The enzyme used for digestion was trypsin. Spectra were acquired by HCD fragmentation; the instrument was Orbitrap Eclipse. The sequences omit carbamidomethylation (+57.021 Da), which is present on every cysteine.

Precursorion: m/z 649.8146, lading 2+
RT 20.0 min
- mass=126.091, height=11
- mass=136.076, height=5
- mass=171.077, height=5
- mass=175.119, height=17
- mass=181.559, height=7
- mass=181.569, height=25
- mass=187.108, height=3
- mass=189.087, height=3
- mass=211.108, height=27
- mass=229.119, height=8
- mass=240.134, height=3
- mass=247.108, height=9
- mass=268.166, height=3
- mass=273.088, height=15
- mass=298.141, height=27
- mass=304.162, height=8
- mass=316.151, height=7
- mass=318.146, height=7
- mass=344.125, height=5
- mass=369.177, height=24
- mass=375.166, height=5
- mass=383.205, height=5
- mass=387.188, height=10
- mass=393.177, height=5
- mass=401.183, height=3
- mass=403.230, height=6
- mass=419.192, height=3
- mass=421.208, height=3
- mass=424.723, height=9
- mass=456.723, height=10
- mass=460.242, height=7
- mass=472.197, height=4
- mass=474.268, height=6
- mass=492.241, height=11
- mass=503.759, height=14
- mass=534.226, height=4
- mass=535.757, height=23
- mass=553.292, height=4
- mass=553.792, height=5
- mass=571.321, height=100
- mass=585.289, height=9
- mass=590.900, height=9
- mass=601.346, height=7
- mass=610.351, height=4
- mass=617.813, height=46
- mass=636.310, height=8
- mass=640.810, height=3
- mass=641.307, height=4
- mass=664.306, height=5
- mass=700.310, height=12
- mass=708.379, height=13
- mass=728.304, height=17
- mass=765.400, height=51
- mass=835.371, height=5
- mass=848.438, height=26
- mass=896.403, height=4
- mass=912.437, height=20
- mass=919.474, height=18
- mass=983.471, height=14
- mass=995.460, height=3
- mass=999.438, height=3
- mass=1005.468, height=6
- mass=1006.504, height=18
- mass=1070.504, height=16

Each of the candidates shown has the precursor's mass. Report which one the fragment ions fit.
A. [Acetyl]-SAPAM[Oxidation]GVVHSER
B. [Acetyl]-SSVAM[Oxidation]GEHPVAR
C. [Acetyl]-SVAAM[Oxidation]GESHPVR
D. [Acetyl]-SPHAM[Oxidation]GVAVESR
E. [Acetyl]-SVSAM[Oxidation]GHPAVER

[Acetyl]-SVSAM[Oxidation]GHPAVER, labeled E. Matched b and y ions per candidate: 6 for A, 12 for B, 5 for C, 2 for D and 22 for E.

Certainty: probable, 90%
Peak identities: 175.119: y1 | 187.108: internal VS | 211.108: b2-H2O | 229.119: b2 | 268.166: internal PAV | 298.141: b3-H2O | 304.162: y2 | 316.151: b3 | 369.177: b4-H2O | 383.205: y7^2 | 387.188: b4 | 403.230: y3 | 424.723: y8-CH4SO^2 | 456.723: y8^2 | 460.242: y9-CH4SO^2 | 474.268: y4 | 492.241: y9^2 | 503.759: y10-CH4SO^2 | 534.226: b5 | 535.757: y10^2 | 553.292: y11-CH4SO^2 | 553.792: y11-CH4SO^2+i | 571.321: y5 | 585.289: y11^2 | 617.813: precursor-CH4SO^2 | 640.810: precursor-H2O^2 | 641.307: precursor-H2O^2+i | 664.306: b7-CH4SO | 700.310: a7 | 708.379: y6 | 728.304: b7 | 765.400: y7 | 848.438: y8-CH4SO | 896.403: b9 | 912.437: y8 | 919.474: y9-CH4SO | 983.471: y9 | 995.460: b10 | 1006.504: y10-CH4SO | 1070.504: y10